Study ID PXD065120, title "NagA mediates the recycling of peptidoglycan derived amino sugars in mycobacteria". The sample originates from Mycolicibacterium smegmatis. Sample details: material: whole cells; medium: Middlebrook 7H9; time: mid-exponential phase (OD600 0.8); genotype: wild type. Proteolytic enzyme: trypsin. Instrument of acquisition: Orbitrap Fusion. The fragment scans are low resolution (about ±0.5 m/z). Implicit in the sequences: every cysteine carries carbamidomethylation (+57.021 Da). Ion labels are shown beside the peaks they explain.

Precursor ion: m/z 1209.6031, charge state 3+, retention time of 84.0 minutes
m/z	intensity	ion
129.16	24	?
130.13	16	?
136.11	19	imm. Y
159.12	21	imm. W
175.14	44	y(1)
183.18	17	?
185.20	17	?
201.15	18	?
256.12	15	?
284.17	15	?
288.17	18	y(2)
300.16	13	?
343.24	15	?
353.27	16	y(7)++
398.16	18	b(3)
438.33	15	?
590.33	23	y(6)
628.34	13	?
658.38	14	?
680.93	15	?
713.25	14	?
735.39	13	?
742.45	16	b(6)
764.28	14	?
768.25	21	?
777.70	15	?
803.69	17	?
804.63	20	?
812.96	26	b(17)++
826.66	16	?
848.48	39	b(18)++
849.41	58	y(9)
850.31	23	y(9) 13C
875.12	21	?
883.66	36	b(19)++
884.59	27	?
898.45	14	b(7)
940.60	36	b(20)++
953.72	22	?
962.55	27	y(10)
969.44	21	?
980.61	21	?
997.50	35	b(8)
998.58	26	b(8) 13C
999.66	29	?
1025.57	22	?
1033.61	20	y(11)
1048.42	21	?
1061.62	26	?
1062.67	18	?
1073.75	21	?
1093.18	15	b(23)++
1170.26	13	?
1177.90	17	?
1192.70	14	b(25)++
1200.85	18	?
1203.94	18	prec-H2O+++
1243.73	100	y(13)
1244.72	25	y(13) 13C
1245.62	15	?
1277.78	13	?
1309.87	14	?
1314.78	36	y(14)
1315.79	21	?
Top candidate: NPWNTERVPGGSGGGSAAALAAYQAPLAIGSDTGGSIR (confidence 0.99)
Modifications: none
Share of listed intensity explained: 51%
Bonds covered: 18 of 37
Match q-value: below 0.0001
Protein: Glutamyl-tRNA(Gln) amidotransferase subunit A (gatA, I7FB57)
Location: 146-183
Organism: Mycolicibacterium smegmatis
Order not fixed by the main ion series: N1-W3, N4-E6, P9-A17, A21-Y23, P26-L27, G30-S31, T33-S36